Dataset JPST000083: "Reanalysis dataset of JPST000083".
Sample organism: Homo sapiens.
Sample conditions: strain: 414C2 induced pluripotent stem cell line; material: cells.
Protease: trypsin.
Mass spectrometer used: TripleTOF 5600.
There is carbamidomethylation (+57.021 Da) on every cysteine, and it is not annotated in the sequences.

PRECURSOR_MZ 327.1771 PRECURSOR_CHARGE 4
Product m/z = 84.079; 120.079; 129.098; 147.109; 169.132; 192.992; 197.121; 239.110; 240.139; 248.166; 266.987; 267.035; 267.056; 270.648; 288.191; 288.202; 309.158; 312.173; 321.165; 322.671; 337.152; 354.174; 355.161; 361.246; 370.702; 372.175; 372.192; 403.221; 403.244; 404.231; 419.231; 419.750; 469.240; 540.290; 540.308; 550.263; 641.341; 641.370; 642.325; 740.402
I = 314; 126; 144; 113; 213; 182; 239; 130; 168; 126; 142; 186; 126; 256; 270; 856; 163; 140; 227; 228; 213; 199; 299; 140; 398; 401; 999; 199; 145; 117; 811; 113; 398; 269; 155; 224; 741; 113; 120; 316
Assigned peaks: y2 +LR = 288.202, y4 +HD = 540.290, y4²⁺ = 270.648, y5 +T = 641.341, y6 +V = 740.402, y6²⁺ = 370.702, y7²⁺ +P = 419.231, y8³⁺ +P = 312.173, b3 +KQD = 372.192, b4 +P = 469.240, b2-NH3 = 240.139, b2-H2O²⁺ = 120.079, b3-H2O = 354.174, b3-NH3 = 355.161, prec-H2O⁴⁺ = 322.671, internal PVTHD = 550.263
Sequence: KQDPPVTHDLR 99%
Chemical formula: C56H92N18O18
Calculated mass: 1304.6837 Da
Precursor error: -3.4 ppm
Intensity explained: 60%
Bond coverage: 6 of 10
Organism: Homo sapiens
Measured neutral mass: 1304.679 Da